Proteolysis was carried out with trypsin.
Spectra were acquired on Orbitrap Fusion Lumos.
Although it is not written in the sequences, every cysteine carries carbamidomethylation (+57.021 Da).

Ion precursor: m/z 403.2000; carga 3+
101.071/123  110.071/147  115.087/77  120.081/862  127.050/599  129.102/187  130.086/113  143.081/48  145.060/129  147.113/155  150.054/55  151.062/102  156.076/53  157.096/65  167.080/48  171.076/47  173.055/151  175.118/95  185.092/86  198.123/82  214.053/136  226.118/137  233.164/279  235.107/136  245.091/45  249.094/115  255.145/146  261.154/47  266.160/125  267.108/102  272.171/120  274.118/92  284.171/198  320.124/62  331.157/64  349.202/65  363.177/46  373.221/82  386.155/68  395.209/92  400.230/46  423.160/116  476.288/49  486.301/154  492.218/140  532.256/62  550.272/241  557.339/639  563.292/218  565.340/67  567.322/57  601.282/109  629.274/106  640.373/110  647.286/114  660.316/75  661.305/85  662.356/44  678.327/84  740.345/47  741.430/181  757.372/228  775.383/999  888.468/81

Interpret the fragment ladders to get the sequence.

The precursor m/z of 403.2000 at charge 3+ translates to a neutral mass of 1206.578 Da.

Take water plus a proton (19.018) as the start and read the y series from the C-terminus:
y1 147.113: +128.095 = K
y2 284.171: +137.058 = H
y4 550.272: +266.101 = a gap that could be E + H
y5 678.327: +128.055 = Q
y6 775.383: +97.056 = P
y7 888.468: +113.085 = L/I
The gap from the last y ion to the whole peptide (MH+) is 319.12, which corresponds to a gap that this step does not resolve

Reading from the N-terminal end, the b series starts at a proton (1.007):
b2 173.055: +172.048 = a gap that could be D + G
b3 320.124: +147.069 = F

The steps fix [172.048 Da]FLPQ[266.101 Da]HK, where a mass stands for residues that they leave open. Mass does not tell L from I, so L stands for either.

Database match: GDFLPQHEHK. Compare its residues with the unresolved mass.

Gap 172.048 -> GD (172.048)
Gap 266.101 -> HE (266.102)
Total: 1206.578 Da calculated, 1206.578 Da from the precursor.

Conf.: almost certain
Ion assignments: 101.071 imm. Q; 110.071 imm. H; 120.081 imm. F; 129.102 y1-18; 130.086 y1-17; 145.060 a2; 147.113 y1; 173.055 b2; 198.123 int. PQ-28; 226.118 int. PQ; 266.160 y2-18; 267.108 int. HE; 284.171 y2; 320.124 b3; 331.157 y5-17^2; 363.177 int. PQH; 492.218 int. PQHE; 532.256 y4-18; 550.272 y4; 629.274 int. PQHEH; 660.316 y5-18; 661.305 y5-17; 678.327 y5; 757.372 y6-18; 775.383 y6; 888.468 y7